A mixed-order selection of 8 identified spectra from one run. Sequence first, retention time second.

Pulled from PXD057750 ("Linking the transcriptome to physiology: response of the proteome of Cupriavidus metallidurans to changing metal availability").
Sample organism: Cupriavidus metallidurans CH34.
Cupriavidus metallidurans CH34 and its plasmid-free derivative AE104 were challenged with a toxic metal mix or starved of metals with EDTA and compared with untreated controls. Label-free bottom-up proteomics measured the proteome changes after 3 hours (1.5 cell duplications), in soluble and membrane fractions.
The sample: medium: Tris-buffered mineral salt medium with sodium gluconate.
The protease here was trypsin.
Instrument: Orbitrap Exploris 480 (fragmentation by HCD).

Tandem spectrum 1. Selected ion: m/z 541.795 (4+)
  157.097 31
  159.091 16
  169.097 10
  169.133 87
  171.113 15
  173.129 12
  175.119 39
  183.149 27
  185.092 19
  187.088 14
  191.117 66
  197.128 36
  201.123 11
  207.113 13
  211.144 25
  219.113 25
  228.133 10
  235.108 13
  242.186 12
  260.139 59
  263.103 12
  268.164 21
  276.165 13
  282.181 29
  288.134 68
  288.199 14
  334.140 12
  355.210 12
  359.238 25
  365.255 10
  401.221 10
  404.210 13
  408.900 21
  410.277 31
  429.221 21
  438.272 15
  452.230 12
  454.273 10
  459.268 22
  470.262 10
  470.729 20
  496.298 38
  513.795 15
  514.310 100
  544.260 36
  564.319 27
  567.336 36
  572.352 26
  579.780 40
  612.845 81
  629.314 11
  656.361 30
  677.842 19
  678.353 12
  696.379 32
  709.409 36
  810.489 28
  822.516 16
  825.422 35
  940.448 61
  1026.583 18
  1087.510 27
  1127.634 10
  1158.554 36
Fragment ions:
| m/z | ion |
|---|---|
| 169.133 | internal PV-CO |
| 288.134 | b(2) |
| 191.117 | internal AF-CO |
| 940.448 | y(8) |
| 260.139 | a(2) |
| 579.780 | y(10)(2+) |
| 175.119 | y(1) |
| 496.298 | y(4) |
| 544.260 | y(9)(2+) |
| 1158.554 | y(10) |
| 567.336 | y(5) |
| 197.128 | internal PV |
| 825.422 | y(7) |
| 696.379 | y(6) |
| 410.277 | internal KPLA |
| 282.181 | internal PLA |
| 810.489 | b(7) |
| 1087.510 | y(9) |
| 183.149 | internal PL-CO |
| 359.238 | y(3) |
| 219.113 | internal AF |
| 211.144 | internal PL |
| 268.164 | internal APV |
| 470.729 | y(8)(2+) |
| 677.842 | y(12)(2+) |
| 159.091 | imm W |
| 171.113 | internal VA |
| 404.210 | y(7)-H2O(2+) |
| 235.108 | internal FD-CO |
| 242.186 | internal IK |
| 263.103 | internal FD |
| 334.140 | internal AFD |
| 452.230 | y(12)(3+) |
| 629.314 | y(11)(2+) |
| 454.273 | b(8)(2+) |
| 401.221 | b(3) |
| 169.097 | internal AP |
Peptide candidates:
1. TWIKPLAPVAFDEEAHALR [99%]
Recorded at 102.9 min

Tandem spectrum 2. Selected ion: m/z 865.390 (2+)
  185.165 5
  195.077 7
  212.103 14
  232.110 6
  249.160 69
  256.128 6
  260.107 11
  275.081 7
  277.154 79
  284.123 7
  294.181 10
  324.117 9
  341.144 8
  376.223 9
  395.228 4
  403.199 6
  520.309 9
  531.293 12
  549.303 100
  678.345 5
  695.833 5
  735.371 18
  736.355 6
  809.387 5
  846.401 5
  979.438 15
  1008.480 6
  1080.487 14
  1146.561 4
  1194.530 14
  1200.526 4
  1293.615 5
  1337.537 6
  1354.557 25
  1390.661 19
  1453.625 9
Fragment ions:
| m/z | ion |
|---|---|
| 549.303 | y(5) |
| 277.154 | b(2) |
| 249.160 | a(2) |
| 1354.557 | y(12) |
| 735.371 | y(7) |
| 979.438 | y(9) |
| 1080.487 | y(10) |
| 1194.530 | y(11) |
| 531.293 | y(5)-H2O |
| 260.107 | internal VC[Carbamidomethyl] |
| 294.181 | y(2) |
| 376.223 | b(3) |
| 1453.625 | y(13) |
| 275.081 | internal C[Carbamidomethyl]N |
| 284.123 | internal GEP |
| 256.128 | internal PGT |
| 1337.537 | y(12)-NH3 |
| 232.110 | internal VC[Carbamidomethyl]-CO |
| 403.199 | internal PGTF |
| 846.401 | y(8)-H2O |
| 678.345 | y(6) |
| 395.228 | y(3) |
Peptide candidates:
1. YLVC[Carbamidomethyl]NTDEGEPGTFK [99%]
Probable second peptide in the scan: NPEPGEVAQC[Carbamidomethyl]EPYLK, charge 2, m/z 865.91; its peaks: b(2) 212.103, b(3) 341.144, y(4) 520.309, y(6) 809.387, y(8) 1008.480, y(11) 1293.615, y(12) 1390.661
Recorded at 59.3 min

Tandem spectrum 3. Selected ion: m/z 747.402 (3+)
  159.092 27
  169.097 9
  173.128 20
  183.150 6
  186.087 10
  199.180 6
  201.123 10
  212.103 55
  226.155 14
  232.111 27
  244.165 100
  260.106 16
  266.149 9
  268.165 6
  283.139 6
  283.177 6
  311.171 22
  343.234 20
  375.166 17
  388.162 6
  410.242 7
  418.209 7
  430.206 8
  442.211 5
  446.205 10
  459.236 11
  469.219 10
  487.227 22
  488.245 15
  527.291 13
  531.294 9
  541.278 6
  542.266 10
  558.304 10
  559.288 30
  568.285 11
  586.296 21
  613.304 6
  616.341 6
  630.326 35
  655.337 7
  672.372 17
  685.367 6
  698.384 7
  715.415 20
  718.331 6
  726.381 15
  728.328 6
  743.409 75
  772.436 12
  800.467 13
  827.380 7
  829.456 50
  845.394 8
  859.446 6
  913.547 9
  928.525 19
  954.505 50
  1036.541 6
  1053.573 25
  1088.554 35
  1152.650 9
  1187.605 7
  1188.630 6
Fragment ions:
| m/z | ion |
|---|---|
| 244.165 | y(2) |
| 743.409 | b(7) |
| 212.103 | internal PN |
| 829.456 | y(8) |
| 954.505 | b(9) |
| 1088.554 | y(10) |
| 630.326 | b(6) |
| 559.288 | b(5) |
| 232.111 | internal VC[Carbamidomethyl]-CO |
| 159.092 | imm W |
| 1053.573 | b(10) |
| 311.171 | internal PNV |
| 343.234 | y(3) |
| 715.415 | y(6) |
| 928.525 | y(9) |
| 672.372 | internal PNYLAL |
| 375.166 | internal PNY |
| 260.106 | internal VC[Carbamidomethyl] |
| 726.381 | b(7)-NH3 |
| 226.155 | y(2)-H2O |
| 772.436 | y(7) |
| 446.205 | b(4) |
| 542.266 | b(5)-NH3 |
| 169.097 | b(2) |
| 1152.650 | b(11) |
| 531.294 | a(5) |
| 430.206 | internal GSWV |
| 410.242 | internal PNVV |
| 698.384 | y(6)-NH3 |
| 418.209 | a(4) |
| 613.304 | b(6)-NH3 |
| 283.139 | b(3) |
| 388.162 | internal GGSW |
| 541.278 | b(5)-H2O |
Peptide candidates:
1. APNYLALPNVVC[Carbamidomethyl]VGGSWVVPK [99%]
Recorded at 143.2 min

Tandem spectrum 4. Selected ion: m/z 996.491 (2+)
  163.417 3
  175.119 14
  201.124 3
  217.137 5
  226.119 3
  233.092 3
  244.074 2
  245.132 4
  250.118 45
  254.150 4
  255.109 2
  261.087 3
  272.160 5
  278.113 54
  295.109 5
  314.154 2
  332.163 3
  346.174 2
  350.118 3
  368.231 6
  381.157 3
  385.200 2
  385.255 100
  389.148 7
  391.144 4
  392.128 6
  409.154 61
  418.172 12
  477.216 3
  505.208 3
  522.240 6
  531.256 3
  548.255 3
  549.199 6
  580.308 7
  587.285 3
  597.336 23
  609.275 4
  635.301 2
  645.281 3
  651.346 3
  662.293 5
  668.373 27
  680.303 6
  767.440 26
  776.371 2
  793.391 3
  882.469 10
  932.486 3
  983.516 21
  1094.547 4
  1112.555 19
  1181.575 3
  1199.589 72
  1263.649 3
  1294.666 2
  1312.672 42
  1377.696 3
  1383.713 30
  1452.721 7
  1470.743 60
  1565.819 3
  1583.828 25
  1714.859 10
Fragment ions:
| m/z | ion |
|---|---|
| 385.255 | y(3) |
| 1199.589 | y(11) |
| 409.154 | b(3) |
| 1470.743 | y(14) |
| 278.113 | b(2) |
| 250.118 | a(2) |
| 1312.672 | y(12) |
| 1383.713 | y(13) |
| 668.373 | y(6) |
| 767.440 | y(7) |
| 1583.828 | y(15) |
| 597.336 | y(5) |
| 983.516 | y(9) |
| 1112.555 | y(10) |
| 175.119 | y(1) |
| 882.469 | y(8) |
| 1714.859 | y(16) |
| 580.308 | y(5)-NH3 |
| 1452.721 | y(14)-H2O |
| 392.128 | b(3)-NH3 |
| 680.303 | b(6) |
| 368.231 | y(3)-NH3 |
| 522.240 | b(4) |
| 662.293 | b(6)-H2O |
| 217.137 | internal ML-CO |
| 295.109 | internal YM |
| 272.160 | internal LSA |
| 391.144 | b(3)-H2O |
| 245.132 | internal ML |
| 1094.547 | y(10)-H2O |
| 609.275 | b(5) |
| 254.150 | internal LSA-H2O |
| 1181.575 | y(11)-H2O |
| 332.163 | internal MLS |
| 793.391 | b(7) |
| 381.157 | a(3) |
| 261.087 | b(2)-NH3 |
| 651.346 | y(6)-NH3 |
| 201.124 | internal LS |
| 1565.819 | y(15)-H2O |
| 505.208 | b(4)-NH3 |
| 1294.666 | y(12)-H2O |
| 776.371 | b(7)-NH3 |
| 314.154 | internal MLS-H2O |
Peptide candidates:
1. NYMLSALSETDVAPDPIR [99%]
Recorded at 115.9 min

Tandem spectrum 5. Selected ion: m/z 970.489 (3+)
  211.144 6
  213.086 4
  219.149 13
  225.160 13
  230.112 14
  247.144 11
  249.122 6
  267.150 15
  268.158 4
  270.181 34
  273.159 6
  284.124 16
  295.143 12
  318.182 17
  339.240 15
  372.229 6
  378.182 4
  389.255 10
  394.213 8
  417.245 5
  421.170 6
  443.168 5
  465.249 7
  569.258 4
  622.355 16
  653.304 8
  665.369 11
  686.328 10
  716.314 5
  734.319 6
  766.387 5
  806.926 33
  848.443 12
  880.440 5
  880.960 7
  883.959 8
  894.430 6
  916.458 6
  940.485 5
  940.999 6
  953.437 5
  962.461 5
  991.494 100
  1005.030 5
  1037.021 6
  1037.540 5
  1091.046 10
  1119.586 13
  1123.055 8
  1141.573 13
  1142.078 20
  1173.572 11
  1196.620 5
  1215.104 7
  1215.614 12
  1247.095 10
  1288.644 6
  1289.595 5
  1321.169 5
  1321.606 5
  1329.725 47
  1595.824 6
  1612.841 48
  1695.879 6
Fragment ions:
| m/z | ion |
|---|---|
| 991.494 | y(9) |
| 1612.841 | y(15) |
| 1329.725 | y(12) |
| 270.181 | b(3) |
| 806.926 | y(15)(2+) |
| 1142.078 | y(22)-CH4SO(2+) iso1 |
| 318.182 | internal AVF |
| 284.124 | internal PGE |
| 622.355 | internal PGEPLK |
| 339.240 | internal PLK |
| 267.150 | internal FF-CO |
| 1119.586 | y(10) |
| 219.149 | internal VF-CO |
| 1141.573 | y(22)-CH4SO(2+) |
| 295.143 | internal FF |
| 848.443 | y(16)-CH4SO(2+) |
| 1215.614 | y(23)-CH4SO(2+) iso1 |
| 665.369 | b(6) |
| 247.144 | internal VF |
| 1173.572 | y(22)(2+) |
| 1247.095 | y(23)(2+) |
| 1091.046 | y(21)-CH4SO(2+) |
| 389.255 | a(4) |
| 394.213 | internal VFF |
| 653.304 | y(5) |
| 1123.055 | y(21)(2+) |
| 465.249 | internal AVFF |
| 1215.104 | y(23)-CH4SO(2+) |
| 1695.879 | y(16)-CH4SO |
| 249.122 | internal FT |
| 894.430 | y(8) |
| 1595.824 | y(15)-NH3 |
| 1037.021 | b(20)(2+) |
| 211.144 | internal PL |
| 421.170 | internal FTGD |
| 417.245 | b(4) |
| 880.440 | y(16)(2+) |
| 766.387 | y(6) |
Peptide candidates:
1. VAVFFTGDELAM[Oxidation]PGEPLKPGAIYNSNR [99%]
Recorded at 115.2 min

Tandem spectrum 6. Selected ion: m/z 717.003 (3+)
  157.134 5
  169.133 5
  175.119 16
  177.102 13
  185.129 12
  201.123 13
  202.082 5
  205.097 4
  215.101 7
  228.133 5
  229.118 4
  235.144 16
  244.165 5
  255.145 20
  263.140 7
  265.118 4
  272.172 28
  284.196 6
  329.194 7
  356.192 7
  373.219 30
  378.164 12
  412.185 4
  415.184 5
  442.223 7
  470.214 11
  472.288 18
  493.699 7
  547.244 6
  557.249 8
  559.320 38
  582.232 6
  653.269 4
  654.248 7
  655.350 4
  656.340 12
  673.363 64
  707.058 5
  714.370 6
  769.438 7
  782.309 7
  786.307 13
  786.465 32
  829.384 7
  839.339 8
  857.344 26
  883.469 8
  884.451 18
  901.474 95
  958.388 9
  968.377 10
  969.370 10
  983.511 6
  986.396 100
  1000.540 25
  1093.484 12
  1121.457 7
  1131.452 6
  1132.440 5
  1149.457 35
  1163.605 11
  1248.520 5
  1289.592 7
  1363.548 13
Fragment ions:
| m/z | ion |
|---|---|
| 986.396 | b(10) |
| 901.474 | y(8) |
| 673.363 | y(6) |
| 559.320 | y(5) |
| 1149.457 | b(11) |
| 373.219 | y(3) |
| 272.172 | y(2) |
| 857.344 | b(9) |
| 1000.540 | y(9) |
| 255.145 | y(2)-NH3 |
| 884.451 | y(8)-NH3 |
| 472.288 | y(4) |
| 175.119 | y(1) |
| 235.144 | internal YV-CO |
| 786.307 | b(8) |
| 1363.548 | b(13) |
| 177.102 | a(2) |
| 201.123 | internal VT |
| 656.340 | y(6)-NH3 |
| 378.164 | internal YVD |
| 470.214 | b(5) |
| 1163.605 | y(10) |
| 969.370 | b(10)-NH3 |
| 968.377 | b(10)-H2O |
| 883.469 | y(8)-H2O |
| 839.339 | b(9)-H2O |
| 557.249 | b(6) |
| 215.101 | internal VD |
| 356.192 | y(3)-NH3 |
| 263.140 | internal YV |
| 1121.457 | a(11) |
| 493.699 | b(10)(2+) |
| 983.511 | y(9)-NH3 |
| 1131.452 | b(11)-H2O |
| 202.082 | internal SN |
| 228.133 | y(4)-NH3(2+) |
| 1248.520 | b(12) |
| 1132.440 | b(11)-NH3 |
| 205.097 | b(2) |
| 655.350 | y(6)-H2O |
| 229.118 | internal DL |
Peptide candidates:
1. GFGAHSNDAEYVDLNSVTPR [99%]
Recorded at 73.8 min

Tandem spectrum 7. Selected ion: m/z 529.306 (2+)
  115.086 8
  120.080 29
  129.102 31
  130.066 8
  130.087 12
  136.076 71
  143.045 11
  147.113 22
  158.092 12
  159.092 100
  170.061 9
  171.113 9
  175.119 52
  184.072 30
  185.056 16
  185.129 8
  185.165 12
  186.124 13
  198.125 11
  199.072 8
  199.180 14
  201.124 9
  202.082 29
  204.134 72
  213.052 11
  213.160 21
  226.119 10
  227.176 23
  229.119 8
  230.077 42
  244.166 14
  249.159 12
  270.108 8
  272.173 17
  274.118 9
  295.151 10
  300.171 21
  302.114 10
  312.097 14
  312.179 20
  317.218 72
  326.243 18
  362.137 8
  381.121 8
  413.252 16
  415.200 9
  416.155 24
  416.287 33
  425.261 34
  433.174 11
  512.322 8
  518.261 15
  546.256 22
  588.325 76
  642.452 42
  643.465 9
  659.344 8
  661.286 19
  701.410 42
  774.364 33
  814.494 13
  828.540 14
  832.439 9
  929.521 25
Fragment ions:
| m/z | ion |
|---|---|
| 159.092 | imm W |
| 317.218 | y(3) |
| 204.134 | y(2) |
| 230.077 | b(2) |
| 642.452 | y(6) |
| 416.287 | y(4) |
| 129.102 | y(1)-H2O |
| 202.082 | a(2) |
| 416.155 | b(3) |
| 147.113 | y(1) |
| 326.243 | internal LLV |
| 413.252 | internal WLL |
| 828.540 | y(7) |
| 186.124 | y(2)-H2O |
| 130.087 | y(1)-NH3 |
| 213.052 | b(2)-NH3 |
| 415.200 | internal DWL |
| 512.322 | internal WLLV |
Peptide candidates:
1. NDWLLVLGK [99%]
Recorded at 116.9 min

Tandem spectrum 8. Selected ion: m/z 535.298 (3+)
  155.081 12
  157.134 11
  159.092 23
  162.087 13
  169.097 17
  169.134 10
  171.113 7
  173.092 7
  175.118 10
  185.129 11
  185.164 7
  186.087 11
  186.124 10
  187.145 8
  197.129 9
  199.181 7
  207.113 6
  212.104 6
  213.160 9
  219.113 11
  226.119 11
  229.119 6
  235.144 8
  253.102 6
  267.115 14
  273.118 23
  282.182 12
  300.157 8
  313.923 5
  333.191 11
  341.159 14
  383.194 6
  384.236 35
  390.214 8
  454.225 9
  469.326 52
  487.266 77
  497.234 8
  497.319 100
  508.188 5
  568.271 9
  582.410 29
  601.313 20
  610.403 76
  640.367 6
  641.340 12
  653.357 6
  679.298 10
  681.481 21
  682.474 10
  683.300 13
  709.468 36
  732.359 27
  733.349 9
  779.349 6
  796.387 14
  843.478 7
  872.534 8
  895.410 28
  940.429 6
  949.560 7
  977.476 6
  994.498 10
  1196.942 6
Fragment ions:
| m/z | ion |
|---|---|
| 497.319 | b(4) |
| 487.266 | y(4) |
| 610.403 | b(5) |
| 469.326 | a(4) |
| 709.468 | b(6) |
| 384.236 | b(3) |
| 582.410 | a(5) |
| 895.410 | y(7) |
| 159.092 | imm W |
| 681.481 | a(6) |
| 601.313 | y(5) |
| 341.159 | internal PGW |
| 155.081 | internal PG |
| 333.191 | y(2) |
| 213.160 | internal LV |
| 872.534 | b(7) |
| 390.214 | y(3) |
| 185.164 | internal LV-CO |
| 212.104 | internal NP |
Peptide candidates:
1. RLNLLVYMNPGWK [99%]
Recorded at 115.0 min